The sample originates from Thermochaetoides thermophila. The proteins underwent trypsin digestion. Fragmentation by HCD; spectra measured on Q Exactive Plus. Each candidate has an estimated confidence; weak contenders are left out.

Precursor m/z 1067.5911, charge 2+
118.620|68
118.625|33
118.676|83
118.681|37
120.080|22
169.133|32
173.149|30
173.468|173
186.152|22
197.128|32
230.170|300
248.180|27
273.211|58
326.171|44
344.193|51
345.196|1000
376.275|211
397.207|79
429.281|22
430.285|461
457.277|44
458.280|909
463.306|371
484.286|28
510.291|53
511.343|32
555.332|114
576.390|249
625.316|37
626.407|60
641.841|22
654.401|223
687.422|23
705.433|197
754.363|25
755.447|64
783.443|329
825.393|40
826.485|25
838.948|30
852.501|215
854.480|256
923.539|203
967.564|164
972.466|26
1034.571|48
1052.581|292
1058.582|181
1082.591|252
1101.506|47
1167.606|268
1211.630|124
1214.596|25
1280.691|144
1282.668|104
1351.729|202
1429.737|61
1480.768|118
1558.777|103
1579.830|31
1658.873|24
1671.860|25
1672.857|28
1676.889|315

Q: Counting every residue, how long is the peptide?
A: Its length is 15 residues.

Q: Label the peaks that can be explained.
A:
* 376.275 = y1 +K[+229.1629]
* 463.306 = y2 +S
* 576.390 = y3 +I
* 705.433 = y4 +E
* 852.501 = y5 +F
* 923.539 = y6 +A
* 1052.581 = y7 +E
* 1167.606 = y8 +D
* 1280.691 = y9 +I
* 1351.729 = y10 +A
* 1480.768 = y11 +E
* 1579.830 = y12 +V
* 1676.889 = y13 +P
* 838.948 = y13^2
* 345.196 = b1 +[+229.1629]-D
* 458.280 = b2 +I
* 555.332 = b3 +P
* 654.401 = b4 +V
* 783.443 = b5 +E
* 854.480 = b6 +A
* 967.564 = b7 +I
* 1082.591 = b8 +D
* 1211.630 = b9 +E
* 1282.668 = b10 +A
* 1429.737 = b11 +F
* 1558.777 = b12 +E
* 1671.860 = b13 +I
* 687.422 = y4-18
* 1034.571 = y7-18
* 1658.873 = y13-18
* 430.285 = a2
* 626.407 = a4
* 755.447 = a5
* 826.485 = a6
* 1058.582 = precursor-18^2
* 169.133 = internal-PV-28
* 197.128 = internal-PV
* 326.171 = internal-PVE
* 397.207 = internal-PVEA
* 510.291 = internal-PVEAI
* 625.316 = internal-PVEAID
* 120.080 = imm(F)
* 230.170 = whole tag
* 1672.857 = b13 M+1

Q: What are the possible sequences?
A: [+229.1629]-DIPVEAIDEAFEISK[+229.1629]
Est. probability: 90%

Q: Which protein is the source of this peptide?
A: Fe2OG dioxygenase domain-containing protein (CTHT_0064990, G0SG45, Chaetomium thermophilum), residues 43 to 57.

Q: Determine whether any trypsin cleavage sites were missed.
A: No site was missed.

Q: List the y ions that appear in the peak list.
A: y1, y2, y3, y4, y5, y6, y7, y8, y9, y10, y11, y12 and y13.

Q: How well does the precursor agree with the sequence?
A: Calc. m/z 1067.5878, error +3.1 ppm.